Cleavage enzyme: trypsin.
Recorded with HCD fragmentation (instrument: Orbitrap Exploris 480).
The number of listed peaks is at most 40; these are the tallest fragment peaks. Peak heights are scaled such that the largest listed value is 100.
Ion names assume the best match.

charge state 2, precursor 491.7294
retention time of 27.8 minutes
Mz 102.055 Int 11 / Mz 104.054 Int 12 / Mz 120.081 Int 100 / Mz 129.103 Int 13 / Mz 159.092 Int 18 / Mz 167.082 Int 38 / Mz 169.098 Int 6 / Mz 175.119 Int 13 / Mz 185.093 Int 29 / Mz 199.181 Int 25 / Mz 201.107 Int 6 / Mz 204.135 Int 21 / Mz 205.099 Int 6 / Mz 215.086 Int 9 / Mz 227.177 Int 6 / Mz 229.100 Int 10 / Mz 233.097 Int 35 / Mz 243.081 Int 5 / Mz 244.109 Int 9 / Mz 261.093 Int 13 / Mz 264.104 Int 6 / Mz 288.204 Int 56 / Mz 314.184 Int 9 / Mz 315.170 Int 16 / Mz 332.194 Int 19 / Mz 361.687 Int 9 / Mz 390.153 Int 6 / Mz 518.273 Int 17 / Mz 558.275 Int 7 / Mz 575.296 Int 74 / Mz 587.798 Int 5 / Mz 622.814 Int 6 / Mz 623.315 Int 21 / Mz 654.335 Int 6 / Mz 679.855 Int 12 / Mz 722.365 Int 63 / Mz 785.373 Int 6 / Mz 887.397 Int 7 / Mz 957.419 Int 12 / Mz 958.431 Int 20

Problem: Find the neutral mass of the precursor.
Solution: Subtract 1.00728 from the m/z and multiply the result by 2: 981.444 Da.

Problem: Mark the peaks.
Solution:
204.135: y2
332.194: y3
518.273: y4
575.296: y5
722.365: y6
361.687: y6^2+
261.093: b2
129.103: y1-H2O
314.184: y3-H2O
315.170: y3-NH3
243.081: b2-H2O
390.153: b3-H2O
102.055: a1
233.097: a2
205.099: internal-FG
244.109: internal-GW
104.054: immonium M
120.081: immonium F
159.092: immonium W

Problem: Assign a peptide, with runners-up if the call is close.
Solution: EMFGWQGK
Estimated confidence: secure, 99%